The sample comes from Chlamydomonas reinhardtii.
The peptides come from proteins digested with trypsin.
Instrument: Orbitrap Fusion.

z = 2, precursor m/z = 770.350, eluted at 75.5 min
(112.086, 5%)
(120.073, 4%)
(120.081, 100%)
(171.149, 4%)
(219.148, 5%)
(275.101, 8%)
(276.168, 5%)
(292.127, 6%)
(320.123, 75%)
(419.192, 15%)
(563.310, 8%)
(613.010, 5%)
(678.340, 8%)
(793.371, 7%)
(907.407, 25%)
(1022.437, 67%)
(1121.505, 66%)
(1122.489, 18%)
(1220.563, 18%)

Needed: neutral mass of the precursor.
1538.685 Da; that is (m/z − 1.00728) times 2.

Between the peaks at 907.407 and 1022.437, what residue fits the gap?
The gap comes to 115.030. The residue that fits is aspartate (D), residue mass 115.027.

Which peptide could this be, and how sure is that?
DGFVVDNDDSSLTR (very strong, 99%)

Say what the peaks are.
mz,ion
120.081,imm(F)
320.123,b3
1022.437,y9
1121.505,y10
907.407,y8
1220.563,y11
419.192,b4
563.310,y5
678.340,y6
793.371,y7
292.127,a3
276.168,y2
112.086,imm(R-NH3)

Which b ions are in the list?
b3 and b4.

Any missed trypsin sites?
The peptide contains none.

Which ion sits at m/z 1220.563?
Assignment for m/z 1220.563: y11, i.e. the last 11 residues (VVDNDDSSLTR), charge 1+.

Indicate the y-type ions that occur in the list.
y2, y5, y6, y7, y8, y9, y10 and y11.